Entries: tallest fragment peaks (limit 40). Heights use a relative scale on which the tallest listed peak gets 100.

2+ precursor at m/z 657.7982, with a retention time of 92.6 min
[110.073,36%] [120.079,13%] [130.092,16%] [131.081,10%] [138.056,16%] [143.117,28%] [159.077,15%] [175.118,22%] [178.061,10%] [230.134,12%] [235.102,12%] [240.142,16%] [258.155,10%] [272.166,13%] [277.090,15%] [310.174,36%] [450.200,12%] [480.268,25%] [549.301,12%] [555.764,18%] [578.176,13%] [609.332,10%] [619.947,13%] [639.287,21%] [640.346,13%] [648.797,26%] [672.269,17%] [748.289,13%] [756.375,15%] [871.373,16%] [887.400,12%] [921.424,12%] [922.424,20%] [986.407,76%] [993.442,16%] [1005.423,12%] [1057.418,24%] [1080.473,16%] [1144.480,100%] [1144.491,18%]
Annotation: [(310.174, "y2 +YK"), (609.332, "y5 +EAV"), (756.375, "y6 +M(ox)"), (871.373, "y7 +D"), (986.407, "y8 +D"), (1144.480, "y10 +SA"), (1005.423, "b10"), (143.117, "a2"), (648.797, "precursor-H2O++")]
Top candidate: GISADDM(ox)EAVYK
Est. probability: 0.99
Modified residues: oxidation on M7
Chemical formula: C55H87N13O22S
Mass error: +0.7 ppm
Bonds covered: 6 of 11
Order not shown by the fragments: G1-I2, S3-A4, E8-V10, Y11-K12

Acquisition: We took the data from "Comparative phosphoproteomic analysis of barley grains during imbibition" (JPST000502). Recorded for this sample: organism: Hordeum vulgare; strain: Golden Promise; material: embryo; extract: phosphopeptide enrichment (HAMMOC, titania). The digesting enzyme was trypsin. Measured on TripleTOF 5600.